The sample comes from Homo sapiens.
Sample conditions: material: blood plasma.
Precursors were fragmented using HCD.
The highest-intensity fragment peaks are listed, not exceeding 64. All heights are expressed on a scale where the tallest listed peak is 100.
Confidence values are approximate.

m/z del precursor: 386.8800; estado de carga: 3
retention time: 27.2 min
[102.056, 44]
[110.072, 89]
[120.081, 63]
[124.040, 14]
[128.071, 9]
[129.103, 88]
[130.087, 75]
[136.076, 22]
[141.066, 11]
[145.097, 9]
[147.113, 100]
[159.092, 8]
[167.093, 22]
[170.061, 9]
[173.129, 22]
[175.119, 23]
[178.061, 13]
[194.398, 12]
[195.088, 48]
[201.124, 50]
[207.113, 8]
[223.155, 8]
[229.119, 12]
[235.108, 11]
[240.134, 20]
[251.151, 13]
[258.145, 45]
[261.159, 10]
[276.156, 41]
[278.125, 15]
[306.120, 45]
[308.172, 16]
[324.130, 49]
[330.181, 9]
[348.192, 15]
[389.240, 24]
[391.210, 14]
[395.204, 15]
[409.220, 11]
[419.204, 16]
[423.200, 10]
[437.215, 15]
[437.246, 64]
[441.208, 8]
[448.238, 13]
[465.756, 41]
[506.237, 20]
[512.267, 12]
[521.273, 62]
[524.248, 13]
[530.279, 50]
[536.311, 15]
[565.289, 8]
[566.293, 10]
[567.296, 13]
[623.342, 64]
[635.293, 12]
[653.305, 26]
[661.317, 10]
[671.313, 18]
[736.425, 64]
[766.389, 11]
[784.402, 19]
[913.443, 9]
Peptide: VEGHLSFLEK (90%)
Modifications: none
Elemental formula: C53H83N13O16
Theoretical neutral mass: 1157.6081 Da
Mass error: +8.7 ppm
Matched intensity: 75%
Bonds covered: 9 of 9
Organism: Homo sapiens
Observed mass: 1157.618 Da
Identified fragments:
| m/z | ion |
|---|---|
| 147.113 | y1 |
| 276.156 | y2 |
| 389.240 | y3 |
| 536.311 | y4 |
| 623.342 | y5 |
| 736.425 | y6 |
| 437.246 | y7++ |
| 465.756 | y8++ |
| 530.279 | y9++ |
| 229.119 | b2 |
| 423.200 | b4 |
| 129.103 | y1-H2O |
| 130.087 | y1-NH3 |
| 521.273 | y9-H2O++ |
| 201.124 | a2 |
| 258.145 | a3 |
| 395.204 | a4 |
| 167.093 | internal-GH-CO |
| 195.088 | internal-GH |
| 207.113 | internal-SF-CO |
| 223.155 | internal-HL-CO |
| 235.108 | internal-SF |
| 251.151 | internal-HL |
| 261.159 | internal-FL |
| 306.120 | internal-EGH-H2O |
| 308.172 | internal-GHL |
| 324.130 | internal-EGH |
| 330.181 | internal-LSF-H2O |
| 348.192 | internal-LSF |
| 437.215 | internal-EGHL |
| 102.056 | immonium E |
| 110.072 | immonium H |
| 120.081 | immonium F |